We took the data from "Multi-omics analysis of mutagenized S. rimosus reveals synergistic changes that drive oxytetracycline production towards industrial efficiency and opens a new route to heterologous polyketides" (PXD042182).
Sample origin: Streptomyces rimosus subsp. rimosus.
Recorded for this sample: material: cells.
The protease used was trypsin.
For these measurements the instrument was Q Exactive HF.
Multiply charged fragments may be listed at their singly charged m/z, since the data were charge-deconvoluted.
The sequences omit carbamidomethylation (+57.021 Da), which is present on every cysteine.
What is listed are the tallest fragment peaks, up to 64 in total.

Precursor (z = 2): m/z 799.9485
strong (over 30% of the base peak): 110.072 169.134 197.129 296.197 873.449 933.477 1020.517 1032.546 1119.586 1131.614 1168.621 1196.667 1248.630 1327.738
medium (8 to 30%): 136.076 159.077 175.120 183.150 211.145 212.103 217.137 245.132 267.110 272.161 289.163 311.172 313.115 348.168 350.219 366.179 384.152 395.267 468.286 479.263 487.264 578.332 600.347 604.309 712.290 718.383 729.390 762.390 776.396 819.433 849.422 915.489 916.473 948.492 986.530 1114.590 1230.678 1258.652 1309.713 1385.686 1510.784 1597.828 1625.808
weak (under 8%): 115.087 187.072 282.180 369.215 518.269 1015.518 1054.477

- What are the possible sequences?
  {"TGLPVVVNTSLNTAGR": 0.99}

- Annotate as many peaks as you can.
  [(175.120, "y1"), (518.269, "y5"), (718.383, "y7"), (819.433, "y8"), (933.477, "y9"), (1032.546, "y10"), (1131.614, "y11"), (1230.678, "y12"), (1327.738, "y13"), (159.077, "b2"), (272.161, "b3"), (369.215, "b4"), (468.286, "b5"), (1015.518, "y10-NH3"), (1114.590, "y11-NH3"), (1309.713, "y13-H2O"), (296.197, "int PVV"), (395.267, "int PVVV")]

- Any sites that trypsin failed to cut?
  No, none.

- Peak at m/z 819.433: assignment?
  m/z 819.433, ion y8, the last 8 residues (TSLNTAGR), charge 1+.

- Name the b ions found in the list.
  b2, b3, b4 and b5.